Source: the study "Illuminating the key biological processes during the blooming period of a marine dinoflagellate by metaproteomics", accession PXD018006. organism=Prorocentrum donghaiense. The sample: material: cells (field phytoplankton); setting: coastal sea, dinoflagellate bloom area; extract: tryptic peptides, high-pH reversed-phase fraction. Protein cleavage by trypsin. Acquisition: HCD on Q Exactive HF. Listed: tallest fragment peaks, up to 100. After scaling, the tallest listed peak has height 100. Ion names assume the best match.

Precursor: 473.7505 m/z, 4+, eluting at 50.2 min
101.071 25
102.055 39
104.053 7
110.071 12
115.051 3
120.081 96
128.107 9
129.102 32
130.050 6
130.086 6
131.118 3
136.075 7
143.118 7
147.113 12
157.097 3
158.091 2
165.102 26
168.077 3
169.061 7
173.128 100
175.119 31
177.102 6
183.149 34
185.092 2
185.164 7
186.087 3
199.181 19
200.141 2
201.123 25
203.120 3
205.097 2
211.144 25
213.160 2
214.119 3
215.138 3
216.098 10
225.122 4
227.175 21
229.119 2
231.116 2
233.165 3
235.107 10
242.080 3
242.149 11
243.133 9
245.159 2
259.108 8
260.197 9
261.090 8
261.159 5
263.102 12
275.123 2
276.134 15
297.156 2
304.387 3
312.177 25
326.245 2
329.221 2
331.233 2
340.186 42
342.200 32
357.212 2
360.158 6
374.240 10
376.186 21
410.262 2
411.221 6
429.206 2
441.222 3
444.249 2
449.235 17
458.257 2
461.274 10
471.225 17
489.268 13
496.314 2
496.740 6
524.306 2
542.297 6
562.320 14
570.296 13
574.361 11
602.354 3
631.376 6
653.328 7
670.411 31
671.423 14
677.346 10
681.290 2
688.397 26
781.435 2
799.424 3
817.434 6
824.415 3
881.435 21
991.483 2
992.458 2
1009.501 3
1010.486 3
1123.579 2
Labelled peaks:
  175.119 y1 +R
  312.177 y2 +H
  449.235 y3 +H
  225.122 y3^2+
  562.320 y4 +I
  677.346 y5 +D
  824.415 y6 +F
  881.435 y7 +G
  441.222 y7^2+
  1009.501 y8 +Q
  201.123 b2 +TV
  158.091 y1-NH3
  991.483 y8-H2O
  496.740 y8-NH3^2+
  653.328 b6-H2O
  173.128 a2
  340.186 int(PLE)
  360.158 int(EMV)
  376.186 int(FDI)
  471.225 int(PLEM)
  570.296 int(PLEMV)
  101.071 immonium Q
  102.055 immonium E
  104.053 immonium M
  110.071 immonium H
  120.081 immonium F
Peptide call: TVPLEMVIQGFDIHHR (confident, 99%)
Calculated monoisotopic mass: 1890.9774 Da
Intensity explained: 49%
Bonds covered: 9 of 15
Source protein: Uncharacterized protein (PCOR1329_LOCUS83561, A0ABN9YCA1)
Protein positions: 1558-1573
Measured neutral mass: 1890.973 Da
Order not shown by the fragments: T1-V2, P3-I8